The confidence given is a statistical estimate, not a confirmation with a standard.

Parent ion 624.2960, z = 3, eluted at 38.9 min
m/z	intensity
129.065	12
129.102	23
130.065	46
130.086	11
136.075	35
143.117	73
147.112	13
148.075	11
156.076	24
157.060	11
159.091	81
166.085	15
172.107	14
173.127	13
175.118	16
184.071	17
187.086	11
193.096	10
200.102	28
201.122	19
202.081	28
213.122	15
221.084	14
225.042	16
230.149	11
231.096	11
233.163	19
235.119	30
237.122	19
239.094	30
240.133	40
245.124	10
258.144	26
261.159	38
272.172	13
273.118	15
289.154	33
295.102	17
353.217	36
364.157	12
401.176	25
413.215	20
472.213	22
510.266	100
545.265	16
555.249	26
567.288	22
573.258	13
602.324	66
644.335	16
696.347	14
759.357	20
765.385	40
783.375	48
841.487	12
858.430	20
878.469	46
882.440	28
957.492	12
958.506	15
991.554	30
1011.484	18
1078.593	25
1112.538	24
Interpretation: (+57.02)-SGAQATWTEVSWPHEK, 0.75
Measured neutral mass: 1869.866 Da
Explained peaks:
129.102,y1-H2O
130.086,y1-NH3
147.112,y1
159.091,imm(W)
184.071,b2-H2O
202.081,b2
245.124,a3
258.144,y2-H2O
273.118,b3
364.157,int. PHE
401.176,b4
413.215,y3
472.213,b5
510.266,y4
545.265,a6
555.249,b6-H2O
573.258,b6
696.347,y5
783.375,y6
882.440,y7
1011.484,y8
1112.538,y9

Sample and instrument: Conditions of this sample: material: lung. The proteins underwent trypsin digestion. Precursor fragmentation: HCD.